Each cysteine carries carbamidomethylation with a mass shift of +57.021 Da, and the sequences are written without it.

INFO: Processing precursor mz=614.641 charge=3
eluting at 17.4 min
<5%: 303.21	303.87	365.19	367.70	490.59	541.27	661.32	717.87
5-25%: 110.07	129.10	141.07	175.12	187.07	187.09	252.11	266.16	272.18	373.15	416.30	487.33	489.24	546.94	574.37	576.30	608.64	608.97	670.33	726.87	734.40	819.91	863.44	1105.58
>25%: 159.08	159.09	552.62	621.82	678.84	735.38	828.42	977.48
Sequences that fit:
1. DAWLNHKNECSAIKR 0.99
PTMs: only the fixed ones
Molecular formula: C78H124N26O24S
Monoisotopic mass: 1840.9003 Da
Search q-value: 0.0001
Stretches of unproven order: none
Fragment annotation: imm(W) at 159.09, y12^2+ at 735.38, y11^2+ at 678.84, a2 at 159.08, y10^2+ at 621.82, y8 at 977.48, y13^2+ at 828.42, y13^3+ at 552.62, y1 at 175.12, b3 at 373.15, y5 at 574.37, y11-17^2+ at 670.33, y6 at 734.40, y12-17^2+ at 726.87, y9 at 1105.58, y7 at 863.44, y14^3+ at 576.30, y13-17^2+ at 819.91, internal NH at 252.11, y4 at 487.33, b2 at 187.07, imm(H) at 110.07, prec-17^3+ at 608.97, y3 at 416.30, internal HK at 266.16, prec-18^3+ at 608.64, y8^2+ at 489.24, y2 at 303.21, y12^3+ at 490.59, internal LNH at 365.19, y6^2+ at 367.70

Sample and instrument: This one is from Homo sapiens. Experimental condition: material: right atrium biopsy; clinical group: mitral valve regurgitation; fraction: 9. Digested with trypsin. Fragment spectra were generated by HCD and measured on Q Exactive.